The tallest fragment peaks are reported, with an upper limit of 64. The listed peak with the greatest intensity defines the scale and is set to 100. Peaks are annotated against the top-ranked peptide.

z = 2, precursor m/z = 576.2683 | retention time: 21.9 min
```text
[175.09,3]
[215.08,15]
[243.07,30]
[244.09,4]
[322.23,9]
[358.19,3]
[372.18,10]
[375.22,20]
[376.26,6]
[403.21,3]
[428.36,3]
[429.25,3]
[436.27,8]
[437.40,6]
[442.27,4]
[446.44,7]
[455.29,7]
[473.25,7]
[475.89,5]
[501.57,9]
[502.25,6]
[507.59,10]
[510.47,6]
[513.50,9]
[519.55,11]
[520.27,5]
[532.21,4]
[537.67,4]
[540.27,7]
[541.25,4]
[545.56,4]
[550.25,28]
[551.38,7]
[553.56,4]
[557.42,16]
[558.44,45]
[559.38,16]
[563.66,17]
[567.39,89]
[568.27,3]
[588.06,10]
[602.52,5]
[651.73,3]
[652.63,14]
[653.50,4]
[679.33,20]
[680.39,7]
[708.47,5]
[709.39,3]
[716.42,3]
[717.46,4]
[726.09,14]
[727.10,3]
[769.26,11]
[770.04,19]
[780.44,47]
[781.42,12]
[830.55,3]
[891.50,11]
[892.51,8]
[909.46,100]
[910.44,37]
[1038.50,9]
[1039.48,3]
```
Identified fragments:
175.09  y(1) +R
322.23  y(2) +F
436.27  y(3) +N
550.25  y(4) +N
679.33  y(5) +E
780.44  y(6) +T
909.46  y(7) +E
1038.50  y(8) +E
243.07  b(2) +IE
372.18  b(3) +E
473.25  b(4) +T
716.42  b(6) +EN
891.50  y(7)-H2O
215.08  a(2)
567.39  precursor-H2O(2+)
551.38  y(4) iso1
680.39  y(5) iso1
781.42  y(6) iso1
892.51  y(7)-H2O iso1
910.44  y(7) iso1
1039.48  y(8) iso1
Putative peptide: IEETENNFR (very high)
Chemical formula: C48H74N14O19; Calculated monoisotopic mass: 1150.5255 Da; Mass error: -3.0 ppm; Share of listed intensity explained: 57%; Cleavages seen: 8 of 8; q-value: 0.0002; Neutral mass: 1150.522 Da; Order taken from the database: none

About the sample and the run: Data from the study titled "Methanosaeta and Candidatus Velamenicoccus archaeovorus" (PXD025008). Recorded for this sample: run type: fraction series; organism: Methanosaeta and Candidatus Velamenicoccus archaeovorus (enrichment culture); material: cells; medium: methanogenic medium with limonene as carbon source; extract: 10 000 S pellet (10kS cells); fraction: gel slice 01. Digestion was done with trypsin. The measurements used LTQ Orbitrap Velos as the mass spectrometer and CID for fragmentation. MS2 resolution: low (0.5 m/z tolerance).